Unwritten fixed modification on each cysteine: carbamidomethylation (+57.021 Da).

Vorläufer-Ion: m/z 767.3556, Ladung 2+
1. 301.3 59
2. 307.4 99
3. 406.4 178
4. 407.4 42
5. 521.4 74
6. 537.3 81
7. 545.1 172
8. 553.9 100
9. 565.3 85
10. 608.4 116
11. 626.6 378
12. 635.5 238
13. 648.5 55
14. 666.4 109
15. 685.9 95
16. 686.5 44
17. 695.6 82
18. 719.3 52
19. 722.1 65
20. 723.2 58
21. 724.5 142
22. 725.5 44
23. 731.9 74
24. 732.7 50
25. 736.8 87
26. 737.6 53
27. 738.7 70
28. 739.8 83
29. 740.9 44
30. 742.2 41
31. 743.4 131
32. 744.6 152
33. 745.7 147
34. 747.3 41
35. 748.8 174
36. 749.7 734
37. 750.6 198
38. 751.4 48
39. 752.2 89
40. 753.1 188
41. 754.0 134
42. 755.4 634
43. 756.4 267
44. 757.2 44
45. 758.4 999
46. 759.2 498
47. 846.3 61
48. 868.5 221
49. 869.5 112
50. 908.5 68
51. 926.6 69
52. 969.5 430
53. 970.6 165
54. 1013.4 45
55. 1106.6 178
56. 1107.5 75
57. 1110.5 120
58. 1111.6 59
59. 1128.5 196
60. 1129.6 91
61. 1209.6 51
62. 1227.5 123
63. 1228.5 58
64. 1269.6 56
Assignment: YTYHTIFSDVCK - almost certain
Modifications: only the fixed ones; Theoretical neutral mass: 1532.6970 Da; Explained intensity: 58%; Backbone bonds with an ion: 10 of 11; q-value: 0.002; Protein: Nucleoporin NDC1 (NDC1, P32500); Location: 13-24; Protein's organism: Saccharomyces cerevisiae
Assignments:
307.4 y2+
406.4 y3+
407.4 y3+ 13C
521.4 y4+
537.3 a4+
553.9 y9++
565.3 b4+
608.4 y5+
626.6 y10-H2O++
635.5 y10++
666.4 b5+
685.9 y11++
751.4 a6+
755.4 y6+
756.4 y6+ 13C
758.4 p-H2O++
868.5 y7+
869.5 y7+ 13C
908.5 b7-H2O+
926.6 b7+
969.5 y8+
970.6 y8+ 13C
1013.4 b8+
1106.6 y9+
1107.5 y9+ 13C
1110.5 b9-H2O+
1111.6 b9-H2O+ 13C
1128.5 b9+
1129.6 b9+ 13C
1209.6 b10-H2O+
1269.6 y10+

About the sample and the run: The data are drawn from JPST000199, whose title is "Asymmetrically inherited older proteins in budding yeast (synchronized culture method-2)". Taxon: Saccharomyces cerevisiae. Sample conditions: run type: fraction series; material: daughter cells; time: one synchronized cell cycle from virgin G1 cells; fraction: 15. The digestion used trypsin. Instrument = LTQ Orbitrap. Fragment tolerance: 0.5 m/z.